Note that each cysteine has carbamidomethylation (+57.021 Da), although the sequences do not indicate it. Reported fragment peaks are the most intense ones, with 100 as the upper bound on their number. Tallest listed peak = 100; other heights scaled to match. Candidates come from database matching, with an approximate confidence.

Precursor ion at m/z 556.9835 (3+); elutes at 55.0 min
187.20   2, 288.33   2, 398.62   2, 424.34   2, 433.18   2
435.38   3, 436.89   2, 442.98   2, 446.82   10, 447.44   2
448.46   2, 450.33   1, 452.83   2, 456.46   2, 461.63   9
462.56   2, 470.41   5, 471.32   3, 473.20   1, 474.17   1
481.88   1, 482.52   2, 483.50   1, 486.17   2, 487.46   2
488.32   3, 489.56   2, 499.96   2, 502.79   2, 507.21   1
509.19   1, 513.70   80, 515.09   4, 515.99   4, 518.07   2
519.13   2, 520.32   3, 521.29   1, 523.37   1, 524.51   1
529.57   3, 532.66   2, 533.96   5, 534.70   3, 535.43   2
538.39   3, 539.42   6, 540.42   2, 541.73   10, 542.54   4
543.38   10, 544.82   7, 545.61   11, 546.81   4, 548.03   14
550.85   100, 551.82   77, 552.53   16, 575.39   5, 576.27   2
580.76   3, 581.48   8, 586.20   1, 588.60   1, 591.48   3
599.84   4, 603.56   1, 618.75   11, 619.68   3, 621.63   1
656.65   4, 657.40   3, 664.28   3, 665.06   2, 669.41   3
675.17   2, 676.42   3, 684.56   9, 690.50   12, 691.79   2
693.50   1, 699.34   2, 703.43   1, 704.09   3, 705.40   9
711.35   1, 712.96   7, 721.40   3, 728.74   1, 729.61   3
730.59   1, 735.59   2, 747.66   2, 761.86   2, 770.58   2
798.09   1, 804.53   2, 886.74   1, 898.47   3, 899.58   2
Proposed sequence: PYPIPPSIGNLPYLK
Conf.: 98%
Chemical formula: C82H125N17O20 | Monoisotopic mass: 1667.9287 Da | Explained intensity: 5% | Cleavages seen: 4 of 14 | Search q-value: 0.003 | Order taken from the database: P1-I4, P5-I8, N10-L11, P12-K15
Explained peaks: 461.63 (b9++) | 520.32 (y4) | 521.29 (y4 iso1) | 599.84 (y11++) | 705.40 (b13++ or y13++) | 804.53 (y7)

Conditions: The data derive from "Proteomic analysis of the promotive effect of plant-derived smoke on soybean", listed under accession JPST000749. The study uses proteomics to examine how plant-derived smoke promotes the growth of soybean. Conditions of this sample: organism: Glycine max (soybean). Proteolysis: trypsin. Spectrometer: LTQ Orbitrap. Low-resolution MS/MS; allow 0.5 m/z on fragment masses.